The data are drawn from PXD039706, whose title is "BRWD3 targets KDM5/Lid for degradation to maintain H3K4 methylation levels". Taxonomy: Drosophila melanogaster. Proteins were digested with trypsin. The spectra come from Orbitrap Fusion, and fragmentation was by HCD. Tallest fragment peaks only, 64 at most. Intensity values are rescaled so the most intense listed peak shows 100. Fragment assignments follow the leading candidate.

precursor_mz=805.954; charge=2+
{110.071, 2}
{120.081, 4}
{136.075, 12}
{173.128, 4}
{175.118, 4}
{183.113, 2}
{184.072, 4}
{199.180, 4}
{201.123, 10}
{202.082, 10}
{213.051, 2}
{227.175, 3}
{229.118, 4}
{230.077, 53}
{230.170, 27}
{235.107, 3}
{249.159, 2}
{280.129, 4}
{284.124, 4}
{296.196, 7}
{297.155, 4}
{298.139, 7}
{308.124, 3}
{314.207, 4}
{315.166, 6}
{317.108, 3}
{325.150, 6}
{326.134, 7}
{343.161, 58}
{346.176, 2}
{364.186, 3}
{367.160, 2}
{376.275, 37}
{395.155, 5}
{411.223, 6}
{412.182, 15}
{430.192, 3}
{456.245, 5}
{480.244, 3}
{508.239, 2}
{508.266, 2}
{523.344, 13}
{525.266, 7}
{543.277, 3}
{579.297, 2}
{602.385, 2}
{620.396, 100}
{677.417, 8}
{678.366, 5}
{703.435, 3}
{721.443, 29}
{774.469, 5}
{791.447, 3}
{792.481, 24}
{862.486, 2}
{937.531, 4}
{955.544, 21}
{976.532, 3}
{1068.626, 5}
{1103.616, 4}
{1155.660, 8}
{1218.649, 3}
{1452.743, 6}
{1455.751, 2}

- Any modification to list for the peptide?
  Yes, it carries a TMT 6/10/11-plex tag on K12.

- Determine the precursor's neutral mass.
  Evaluating 2 × (m/z − 1.00728) gives 1609.893 Da.

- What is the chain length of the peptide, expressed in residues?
  12 amino acid residues.

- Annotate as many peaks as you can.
  y1	376.28
y2	523.34
y3	620.40
y4	721.44
y5	792.48
y6	955.54
y7	1068.63
y8	1155.66
b2	230.08
b3	343.16
b4	456.25
b5	543.28
y3-H2O	602.39
y4-H2O	703.44
y5-H2O	774.47
y6-H2O	937.53
b2-NH3	213.05
b3-H2O	325.15
b3-NH3	326.13
b5-H2O	525.27
a2	202.08
a3	315.17
int LS-CO	173.13
int LS-H2O	183.11
int LL-CO	199.18
int LS	201.12
int LL	227.18
int DL	229.12
int YA	235.11
int LLS-H2O	296.20
int LLS	314.21
int TPF	346.18
int SLY	364.19
immonium F	120.08
immonium Y	136.08
whole tag	230.17

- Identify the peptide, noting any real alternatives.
  NDLLSLYATPFK(tmt), 0.99